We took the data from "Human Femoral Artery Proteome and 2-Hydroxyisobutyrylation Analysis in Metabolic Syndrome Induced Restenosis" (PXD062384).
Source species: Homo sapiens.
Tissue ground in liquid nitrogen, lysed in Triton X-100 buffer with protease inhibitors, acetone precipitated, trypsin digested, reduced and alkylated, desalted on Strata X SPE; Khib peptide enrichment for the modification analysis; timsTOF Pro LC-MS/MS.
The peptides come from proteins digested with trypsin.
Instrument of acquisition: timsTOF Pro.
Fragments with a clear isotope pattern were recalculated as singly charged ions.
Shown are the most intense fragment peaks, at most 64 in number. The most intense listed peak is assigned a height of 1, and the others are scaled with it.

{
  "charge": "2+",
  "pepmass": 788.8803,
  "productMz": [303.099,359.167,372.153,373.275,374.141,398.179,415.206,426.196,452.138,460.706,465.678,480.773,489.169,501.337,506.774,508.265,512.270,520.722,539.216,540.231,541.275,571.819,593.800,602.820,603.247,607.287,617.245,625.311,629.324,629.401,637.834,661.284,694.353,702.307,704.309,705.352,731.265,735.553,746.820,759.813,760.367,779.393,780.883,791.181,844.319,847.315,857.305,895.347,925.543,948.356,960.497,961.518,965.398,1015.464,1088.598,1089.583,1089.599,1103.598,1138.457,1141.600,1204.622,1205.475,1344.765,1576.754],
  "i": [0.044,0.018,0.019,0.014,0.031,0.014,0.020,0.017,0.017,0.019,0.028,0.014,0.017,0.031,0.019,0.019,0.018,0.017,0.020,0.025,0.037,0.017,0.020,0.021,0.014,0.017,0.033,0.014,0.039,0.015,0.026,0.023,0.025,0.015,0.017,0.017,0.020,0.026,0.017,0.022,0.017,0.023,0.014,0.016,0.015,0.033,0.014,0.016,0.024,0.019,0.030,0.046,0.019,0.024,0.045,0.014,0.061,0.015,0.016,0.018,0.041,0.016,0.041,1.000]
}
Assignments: [(303.099, "b2"), (373.275, "y3"), (374.141, "b3"), (465.678, "b8-H2O²⁺"), (489.169, "b4"), (501.337, "y4"), (593.800, "y10-NH3²⁺"), (629.324, "y11-NH3²⁺"), (629.401, "y5"), (637.834, "y11²⁺"), (847.315, "b7"), (948.356, "b8"), (960.497, "y8"), (1088.598, "y9"), (1576.754, "precursor")]
Sequences that fit:
1. (ac)-MEADKDDTQQILK [firm, 99%]
Molecular formula: C65H109N17O26S; Calculated mass: 1575.7450 Da; Mass error: +0.6 ppm; Share of listed intensity explained: 57%; Bonds covered: 8 of 12; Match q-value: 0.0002; Protein match: N-myc-interactor (NMI, Q13287); Observed mass: 1575.746 Da; Residues whose order the peaks leave open: M1-E2, I11-K13